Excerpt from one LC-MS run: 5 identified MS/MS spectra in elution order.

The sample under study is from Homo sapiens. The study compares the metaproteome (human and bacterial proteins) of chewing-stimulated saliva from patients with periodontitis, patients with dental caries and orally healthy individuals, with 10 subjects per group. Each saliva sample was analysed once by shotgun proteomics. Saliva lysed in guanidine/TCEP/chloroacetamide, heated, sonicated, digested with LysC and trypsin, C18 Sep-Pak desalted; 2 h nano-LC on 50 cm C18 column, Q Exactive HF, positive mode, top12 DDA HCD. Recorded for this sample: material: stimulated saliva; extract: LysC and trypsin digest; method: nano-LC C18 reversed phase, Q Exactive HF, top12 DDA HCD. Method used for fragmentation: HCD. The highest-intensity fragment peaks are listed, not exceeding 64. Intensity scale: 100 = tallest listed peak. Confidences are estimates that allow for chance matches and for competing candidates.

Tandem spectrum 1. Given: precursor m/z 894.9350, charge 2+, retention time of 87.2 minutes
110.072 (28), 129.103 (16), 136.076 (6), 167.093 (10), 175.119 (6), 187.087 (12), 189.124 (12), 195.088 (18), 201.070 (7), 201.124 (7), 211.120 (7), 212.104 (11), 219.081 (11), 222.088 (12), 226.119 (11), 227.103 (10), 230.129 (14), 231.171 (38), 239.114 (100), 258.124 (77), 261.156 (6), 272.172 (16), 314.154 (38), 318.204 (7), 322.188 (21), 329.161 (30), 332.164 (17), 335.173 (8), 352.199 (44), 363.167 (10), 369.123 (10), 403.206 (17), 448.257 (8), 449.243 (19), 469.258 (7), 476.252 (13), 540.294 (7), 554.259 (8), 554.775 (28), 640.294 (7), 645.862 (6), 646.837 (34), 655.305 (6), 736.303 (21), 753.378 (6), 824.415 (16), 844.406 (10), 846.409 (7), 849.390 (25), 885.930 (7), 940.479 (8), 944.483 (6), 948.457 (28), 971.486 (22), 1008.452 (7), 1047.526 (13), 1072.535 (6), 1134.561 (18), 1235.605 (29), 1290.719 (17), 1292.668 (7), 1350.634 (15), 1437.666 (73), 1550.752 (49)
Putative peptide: THISDTSVVLSMDNNR, probability 99%
Calculated monoisotopic mass: 1787.8472 Da
Precursor mass error: +4.6 ppm
Share of listed intensity explained: 51%
Measured neutral mass: 1787.855 Da
Peak identities: 175.119 is y1 | 403.206 is y3 | 736.303 is y6 | 849.390 is y7 | 948.457 is y8 | 1047.526 is y9 | 1134.561 is y10 | 1235.605 is y11 | 1350.634 is y12 | 1437.666 is y13 | 1550.752 is y14 | 844.406 is y15++ | 239.114 is b2 | 352.199 is b3 | 554.259 is b5 | 655.305 is b6 | 940.479 is b9 | 211.120 is a2 | 885.930 is precursor-H2O++ | 201.070 is internal SM-H2O | 201.124 is internal IS | 219.081 is internal SM | 314.154 is internal LSM-H2O | 332.164 is internal LSM | 110.072 is immonium H

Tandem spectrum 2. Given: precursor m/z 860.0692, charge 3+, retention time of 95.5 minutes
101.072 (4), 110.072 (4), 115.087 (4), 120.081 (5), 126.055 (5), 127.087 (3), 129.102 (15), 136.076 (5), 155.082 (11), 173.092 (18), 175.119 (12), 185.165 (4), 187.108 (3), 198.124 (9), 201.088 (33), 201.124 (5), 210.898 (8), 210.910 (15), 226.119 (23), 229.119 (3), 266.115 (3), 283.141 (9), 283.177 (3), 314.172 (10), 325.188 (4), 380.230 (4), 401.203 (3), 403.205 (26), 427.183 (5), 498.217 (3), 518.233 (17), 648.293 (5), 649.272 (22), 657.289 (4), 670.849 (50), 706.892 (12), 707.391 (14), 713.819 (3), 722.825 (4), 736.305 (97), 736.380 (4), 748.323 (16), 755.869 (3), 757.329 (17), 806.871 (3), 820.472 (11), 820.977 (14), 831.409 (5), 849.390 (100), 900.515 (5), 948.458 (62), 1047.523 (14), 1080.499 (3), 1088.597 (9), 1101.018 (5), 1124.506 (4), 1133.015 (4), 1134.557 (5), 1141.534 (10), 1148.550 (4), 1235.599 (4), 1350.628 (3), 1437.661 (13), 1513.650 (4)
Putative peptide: [+43.0058]-EELGQLQTQASDTSVVLSMDNNR, probability 90%
Calculated monoisotopic mass: 2577.1977 Da
Precursor mass error: -4.6 ppm
Share of listed intensity explained: 48%
Measured neutral mass: 2577.186 Da
Peak identities: 175.119 is y1 | 403.205 is y3 | 518.233 is y4 | 649.272 is y5 | 736.305 is y6 | 849.390 is y7 | 948.458 is y8 | 1047.523 is y9 | 1134.557 is y10 | 1235.599 is y11 | 1350.628 is y12 | 1437.661 is y13 | 187.108 is internal SV | 201.124 is internal LS | 101.072 is immonium Q

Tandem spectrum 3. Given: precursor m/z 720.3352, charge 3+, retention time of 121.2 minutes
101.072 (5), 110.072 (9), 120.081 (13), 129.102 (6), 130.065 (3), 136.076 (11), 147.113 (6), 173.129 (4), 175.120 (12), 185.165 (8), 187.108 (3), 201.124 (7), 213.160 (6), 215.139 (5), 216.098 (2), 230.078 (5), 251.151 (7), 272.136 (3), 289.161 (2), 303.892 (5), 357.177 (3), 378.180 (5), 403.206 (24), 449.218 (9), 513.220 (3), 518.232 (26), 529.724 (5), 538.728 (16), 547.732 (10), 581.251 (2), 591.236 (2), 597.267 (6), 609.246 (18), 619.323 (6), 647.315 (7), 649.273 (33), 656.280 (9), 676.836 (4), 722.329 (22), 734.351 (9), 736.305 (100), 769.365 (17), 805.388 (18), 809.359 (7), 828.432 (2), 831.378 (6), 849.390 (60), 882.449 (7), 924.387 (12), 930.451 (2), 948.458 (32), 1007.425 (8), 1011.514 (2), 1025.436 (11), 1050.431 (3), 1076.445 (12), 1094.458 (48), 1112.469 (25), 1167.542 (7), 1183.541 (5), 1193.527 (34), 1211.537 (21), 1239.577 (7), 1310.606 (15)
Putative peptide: [-17.0265]-QMQTHISDTSVVLSMDNNR, probability 99%
Calculated monoisotopic mass: 2157.9783 Da
Precursor mass error: +2.5 ppm
Share of listed intensity explained: 75%
Measured neutral mass: 2157.984 Da
Peak identities: 175.120 is y1 | 289.161 is y2 | 403.206 is y3 | 518.232 is y4 | 649.273 is y5 | 736.305 is y6 | 849.390 is y7 | 948.458 is y8 | 609.246 is b5 | 722.329 is b6 | 809.359 is b7 | 924.387 is b8 | 1025.436 is b9 | 513.220 is b9++ | 1112.469 is b10 | 1211.537 is b11 | 1310.606 is b12 | 272.136 is y2-NH3 | 831.378 is y7-H2O | 930.451 is y8-H2O | 591.236 is b5-H2O | 1007.425 is b9-H2O | 1094.458 is b10-H2O | 547.732 is b10-H2O++ | 1193.527 is b11-H2O | 597.267 is b11-H2O++ | 581.251 is a5 | 1183.541 is a11 | 173.129 is internal IS-CO | 185.165 is internal VL-CO | 187.108 is internal SV | 201.124 is internal IS | 213.160 is internal VL | 230.078 is internal DN | 251.151 is internal HI | 101.072 is immonium Q | 110.072 is immonium H

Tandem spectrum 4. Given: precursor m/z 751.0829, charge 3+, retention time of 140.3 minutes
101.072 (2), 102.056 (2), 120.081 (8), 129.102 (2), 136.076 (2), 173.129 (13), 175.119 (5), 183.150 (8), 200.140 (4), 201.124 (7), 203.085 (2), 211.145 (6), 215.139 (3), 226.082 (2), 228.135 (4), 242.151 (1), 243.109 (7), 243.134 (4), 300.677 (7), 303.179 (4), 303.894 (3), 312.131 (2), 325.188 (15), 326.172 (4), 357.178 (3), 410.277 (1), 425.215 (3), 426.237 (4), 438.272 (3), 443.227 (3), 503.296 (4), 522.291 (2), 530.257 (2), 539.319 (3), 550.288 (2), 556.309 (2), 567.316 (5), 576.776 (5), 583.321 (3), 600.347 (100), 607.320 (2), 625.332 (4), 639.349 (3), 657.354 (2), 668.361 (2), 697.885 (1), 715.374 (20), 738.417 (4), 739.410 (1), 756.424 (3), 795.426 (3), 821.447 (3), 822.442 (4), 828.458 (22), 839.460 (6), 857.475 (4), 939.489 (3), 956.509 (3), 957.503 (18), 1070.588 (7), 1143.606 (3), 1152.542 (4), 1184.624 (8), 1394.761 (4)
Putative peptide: TVNQSLLTPLNLQ[+0.9840]IDPSIQR, probability 99%
Calculated monoisotopic mass: 2250.2220 Da
Precursor mass error: +2.2 ppm
Share of listed intensity explained: 83%
Measured neutral mass: 2250.227 Da
Peak identities: 175.119 is y1 | 303.179 is y2 | 503.296 is y4 | 600.347 is y5 | 300.677 is y5++ | 715.374 is y6 | 828.458 is y7 | 957.503 is y8 | 1070.588 is y9 | 1184.624 is y10 | 1394.761 is y12 | 697.885 is y12++ | 201.124 is b2 | 443.227 is b4 | 530.257 is b5 | 756.424 is b7 | 857.475 is b8 | 583.321 is y5-NH3 | 939.489 is y8-H2O | 425.215 is b4-H2O | 625.332 is b6-H2O | 738.417 is b7-H2O | 739.410 is b7-NH3 | 839.460 is b8-H2O | 173.129 is a2 | 183.150 is internal PL-CO | 200.140 is internal LN-CO | 211.145 is internal PL | 215.139 is internal LT | 228.135 is internal LN | 242.151 is internal IQ | 243.109 is internal NQ | 243.134 is internal LQ[+0.9840] | 325.188 is internal PLN | 326.172 is internal IDP | 357.178 is internal NLQ[+0.9840] | 426.237 is internal TPLN | 438.272 is internal PLNL | 567.316 is internal PLNLQ[+0.9840] | 101.072 is immonium Q

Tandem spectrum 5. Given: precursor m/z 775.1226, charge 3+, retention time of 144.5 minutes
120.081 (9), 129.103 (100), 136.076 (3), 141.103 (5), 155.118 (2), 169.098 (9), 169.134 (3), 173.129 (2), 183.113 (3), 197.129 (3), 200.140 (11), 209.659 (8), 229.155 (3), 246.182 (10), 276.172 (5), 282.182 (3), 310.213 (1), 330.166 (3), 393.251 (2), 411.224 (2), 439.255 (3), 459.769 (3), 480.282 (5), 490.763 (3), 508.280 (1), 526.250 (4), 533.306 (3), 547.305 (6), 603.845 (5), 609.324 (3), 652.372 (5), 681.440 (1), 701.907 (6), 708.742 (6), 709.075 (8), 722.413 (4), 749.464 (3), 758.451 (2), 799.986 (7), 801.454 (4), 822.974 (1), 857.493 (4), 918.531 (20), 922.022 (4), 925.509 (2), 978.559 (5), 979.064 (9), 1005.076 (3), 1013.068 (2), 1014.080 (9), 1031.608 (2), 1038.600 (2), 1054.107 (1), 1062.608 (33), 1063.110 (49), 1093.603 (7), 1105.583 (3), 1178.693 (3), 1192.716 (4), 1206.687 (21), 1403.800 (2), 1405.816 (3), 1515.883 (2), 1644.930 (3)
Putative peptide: AKPALEDLRQGLLPVLESFKV, probability 99%
Calculated monoisotopic mass: 2322.3311 Da
Precursor mass error: +6.4 ppm
Share of listed intensity explained: 51%
Measured neutral mass: 2322.346 Da
Peak identities: 246.182 is y2 | 393.251 is y3 | 197.129 is y3++ | 480.282 is y4 | 609.324 is y5 | 722.413 is y6 | 918.531 is y8 | 459.769 is y8++ | 1031.608 is y9 | 799.986 is y14++ | 857.493 is y15++ | 922.022 is y16++ | 978.559 is y17++ | 1014.080 is y18++ | 1062.608 is y19++ | 708.742 is y19+++ | 200.140 is b2 | 1405.816 is b13 | 229.155 is y2-NH3 | 1005.076 is y18-H2O++ | 1054.107 is y19-NH3++ | 183.113 is b2-NH3 | 411.224 is b8-NH3++ | 282.182 is internal PAL | 310.213 is internal LPV | 330.166 is internal LES | 439.255 is internal PVLE | 526.250 is internal PALED | 120.081 is immonium F | 709.075 is y19+++ isotope | 979.064 is y17++ isotope | 1063.110 is y19++ isotope